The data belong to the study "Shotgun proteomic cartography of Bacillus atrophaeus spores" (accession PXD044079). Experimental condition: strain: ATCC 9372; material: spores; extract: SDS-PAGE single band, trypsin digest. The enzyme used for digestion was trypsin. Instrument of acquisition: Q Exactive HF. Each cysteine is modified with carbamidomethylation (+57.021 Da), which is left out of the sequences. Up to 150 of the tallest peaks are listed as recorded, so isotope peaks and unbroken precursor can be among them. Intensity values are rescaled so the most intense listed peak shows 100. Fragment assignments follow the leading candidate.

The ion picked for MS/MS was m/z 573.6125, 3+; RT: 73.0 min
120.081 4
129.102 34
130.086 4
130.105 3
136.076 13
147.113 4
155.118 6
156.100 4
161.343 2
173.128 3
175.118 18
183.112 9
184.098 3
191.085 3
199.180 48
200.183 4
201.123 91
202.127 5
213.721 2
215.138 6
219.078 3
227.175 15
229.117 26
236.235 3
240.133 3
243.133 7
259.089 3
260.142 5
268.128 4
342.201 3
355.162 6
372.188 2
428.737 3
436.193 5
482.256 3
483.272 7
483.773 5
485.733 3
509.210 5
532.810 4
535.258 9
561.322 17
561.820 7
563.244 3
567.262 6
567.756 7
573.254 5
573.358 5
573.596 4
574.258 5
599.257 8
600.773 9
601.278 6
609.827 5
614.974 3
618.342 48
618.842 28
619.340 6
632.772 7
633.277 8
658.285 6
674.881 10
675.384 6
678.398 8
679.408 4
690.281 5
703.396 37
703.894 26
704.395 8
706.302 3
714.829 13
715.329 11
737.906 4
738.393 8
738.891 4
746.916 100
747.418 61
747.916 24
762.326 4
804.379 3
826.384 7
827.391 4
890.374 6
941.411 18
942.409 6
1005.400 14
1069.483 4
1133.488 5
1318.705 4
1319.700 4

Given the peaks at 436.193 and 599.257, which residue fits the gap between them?
Observed 163.064, residue mass 163.063, matched to tyrosine (Y).

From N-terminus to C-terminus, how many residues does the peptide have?
The peptide is 13 residues long.

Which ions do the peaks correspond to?
a2	199.180
y1	175.118
y7-CH4SO	941.411
b2	227.175
y7	1005.400
Imm-Y	136.076
y9-CH4SO++	600.773
y4-CH4SO	535.258
y9++ isotope	633.277
y4	599.257
y6-CH4SO	826.384
y9++	632.772
y6	890.374
y7-CH4SO isotope	942.409
y10-CH4SO++	658.285
y9-CH4SO++ isotope	601.278
y8++	567.262
y10++	690.281
y3	436.193
y8	1133.488
a2 isotope	200.183
y5	762.326
y6-CH4SO isotope	827.391
internal-ILD	342.201
internal-KDQ	372.188

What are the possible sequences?
* IILDMKDQYYNM(ox)R (prob. 99%)

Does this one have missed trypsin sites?
1, on the C-terminal side of K6.

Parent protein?
Peptidase T (pepT, A0ABM5M2F4), residues 313 to 325.